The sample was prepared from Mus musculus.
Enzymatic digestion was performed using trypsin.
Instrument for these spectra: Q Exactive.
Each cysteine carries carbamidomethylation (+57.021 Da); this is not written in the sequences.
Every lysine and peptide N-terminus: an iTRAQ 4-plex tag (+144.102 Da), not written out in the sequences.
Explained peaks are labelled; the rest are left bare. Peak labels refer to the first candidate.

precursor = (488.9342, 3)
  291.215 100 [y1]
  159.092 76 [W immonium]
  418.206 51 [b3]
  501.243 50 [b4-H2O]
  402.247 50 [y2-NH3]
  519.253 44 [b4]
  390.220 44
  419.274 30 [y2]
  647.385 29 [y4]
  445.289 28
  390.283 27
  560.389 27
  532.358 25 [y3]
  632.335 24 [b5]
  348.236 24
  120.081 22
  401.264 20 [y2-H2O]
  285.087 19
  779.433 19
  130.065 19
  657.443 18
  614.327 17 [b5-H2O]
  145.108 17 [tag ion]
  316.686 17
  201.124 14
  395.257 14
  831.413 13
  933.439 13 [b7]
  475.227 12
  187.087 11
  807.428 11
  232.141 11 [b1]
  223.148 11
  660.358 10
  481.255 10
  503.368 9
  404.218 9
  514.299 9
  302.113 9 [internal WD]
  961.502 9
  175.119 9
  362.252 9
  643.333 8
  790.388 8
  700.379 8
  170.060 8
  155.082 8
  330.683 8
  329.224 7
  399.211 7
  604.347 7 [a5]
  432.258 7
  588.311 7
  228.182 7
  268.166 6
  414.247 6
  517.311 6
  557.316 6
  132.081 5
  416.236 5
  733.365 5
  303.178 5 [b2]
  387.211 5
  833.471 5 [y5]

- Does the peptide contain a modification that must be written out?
  None to report.

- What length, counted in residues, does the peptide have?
  10 residues long.

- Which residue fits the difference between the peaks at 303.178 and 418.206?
  Taking the difference yields 115.028, in agreement with aspartate (D), residue mass 115.027.

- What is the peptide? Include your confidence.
  SADTLWDIQK [confident, 99%]

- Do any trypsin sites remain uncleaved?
  Missed sites: 0.

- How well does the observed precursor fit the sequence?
  The calculated value is m/z 488.9361, and the resulting error is -3.8 ppm.

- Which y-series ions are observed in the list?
  y1, y2, y3, y4 and y5.